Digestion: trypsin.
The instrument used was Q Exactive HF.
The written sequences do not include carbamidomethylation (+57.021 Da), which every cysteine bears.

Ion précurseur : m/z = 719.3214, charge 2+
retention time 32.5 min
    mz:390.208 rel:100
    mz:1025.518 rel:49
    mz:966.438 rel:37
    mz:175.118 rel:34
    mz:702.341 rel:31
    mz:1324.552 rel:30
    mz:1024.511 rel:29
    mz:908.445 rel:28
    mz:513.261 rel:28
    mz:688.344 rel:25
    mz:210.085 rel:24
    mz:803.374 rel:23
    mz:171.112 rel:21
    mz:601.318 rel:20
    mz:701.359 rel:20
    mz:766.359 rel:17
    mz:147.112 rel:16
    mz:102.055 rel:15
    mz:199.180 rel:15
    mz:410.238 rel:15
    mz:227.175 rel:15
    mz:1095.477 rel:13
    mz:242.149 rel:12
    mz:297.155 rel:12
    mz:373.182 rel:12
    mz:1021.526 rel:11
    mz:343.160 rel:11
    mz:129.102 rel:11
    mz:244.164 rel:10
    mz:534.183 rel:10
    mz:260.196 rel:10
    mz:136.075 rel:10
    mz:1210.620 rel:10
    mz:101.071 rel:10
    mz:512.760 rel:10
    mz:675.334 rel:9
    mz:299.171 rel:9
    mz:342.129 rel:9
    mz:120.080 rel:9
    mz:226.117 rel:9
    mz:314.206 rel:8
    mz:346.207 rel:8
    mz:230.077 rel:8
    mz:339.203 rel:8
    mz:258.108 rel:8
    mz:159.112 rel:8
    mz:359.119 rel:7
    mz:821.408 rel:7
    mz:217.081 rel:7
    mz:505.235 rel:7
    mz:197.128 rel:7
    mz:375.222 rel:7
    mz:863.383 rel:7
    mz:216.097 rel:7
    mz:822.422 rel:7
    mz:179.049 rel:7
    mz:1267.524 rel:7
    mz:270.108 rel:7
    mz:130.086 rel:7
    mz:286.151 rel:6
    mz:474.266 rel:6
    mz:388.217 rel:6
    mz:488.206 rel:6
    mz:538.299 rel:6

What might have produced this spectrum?
IGGDEYDSPEDIK
Assignment confidence: 0.99

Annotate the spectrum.
966.44  y8
1324.55  y12
688.34  y6
803.37  y7
171.11  b2
601.32  y5
147.11  y1
102.06  imm(E)
1095.48  y9
343.16  b4
129.10  y1-H2O
260.20  y2
136.08  imm(Y)
342.13  PED internal
230.08  GGD internal
359.12  GGDE internal
375.22  y3
1267.52  y11
130.09  y1-NH3

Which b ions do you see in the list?
b2 and b4.